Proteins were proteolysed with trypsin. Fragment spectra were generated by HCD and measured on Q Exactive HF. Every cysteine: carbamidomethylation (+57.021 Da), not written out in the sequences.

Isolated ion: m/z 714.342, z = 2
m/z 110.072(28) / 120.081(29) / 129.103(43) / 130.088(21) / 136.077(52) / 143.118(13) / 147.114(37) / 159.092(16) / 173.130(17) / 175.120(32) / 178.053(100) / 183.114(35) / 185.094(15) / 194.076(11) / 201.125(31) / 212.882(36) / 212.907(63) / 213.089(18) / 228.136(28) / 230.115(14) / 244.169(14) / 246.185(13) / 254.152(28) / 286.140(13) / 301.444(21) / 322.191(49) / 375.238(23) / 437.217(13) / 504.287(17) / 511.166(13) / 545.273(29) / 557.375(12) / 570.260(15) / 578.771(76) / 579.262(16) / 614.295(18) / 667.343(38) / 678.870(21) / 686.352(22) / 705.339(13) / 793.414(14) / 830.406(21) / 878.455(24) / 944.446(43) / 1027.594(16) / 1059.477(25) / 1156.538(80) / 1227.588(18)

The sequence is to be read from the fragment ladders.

The precursor's neutral mass is 1426.669 Da, given m/z 714.342 and charge 2+.

From the C-terminus, the y series, with water plus one proton (19.018) as its origin:
y1 175.120: +156.102 = R
y3 375.238: +200.118 = a gap that could be L/I + S, or T + V
y4 504.287: +129.049 = E
y5 667.343: +163.056 = Y
y6 830.406: +163.063 = Y
y7 944.446: +114.040 = N
y8 1059.477: +115.031 = D
y9 1156.538: +97.061 = P
y10 1227.588: +71.050 = A
Step from the last y ion to MH+: 200.09 = a gap that could be A + E

Reading, N- to C-terminus: [200.09]APDNYYE[200.118]R (unresolved stretches are given as masses).

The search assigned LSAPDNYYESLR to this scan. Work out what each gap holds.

The gap of 200.09 is LS, calculated 200.116.
The gap of 200.118 is SL, calculated 200.116.
The peptide's calculated mass is 1426.673 Da.

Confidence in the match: very strong, 99%
Assigned peaks: y1 175.120, y3 375.238, y4 504.287, y5 667.343, y6 830.406, y7 944.446, y8 1059.477, y9 1156.538, y9^2+ 578.771, y10 1227.588, y10^2+ 614.295, b2 201.125, y9-NH3^2+ 570.260, b2-H2O 183.114, b3-H2O 254.152, a2 173.130, a3 244.169, parent-H2O^2+ 705.339, internal PD-CO 185.094, internal PD 213.089, Y immonium 136.077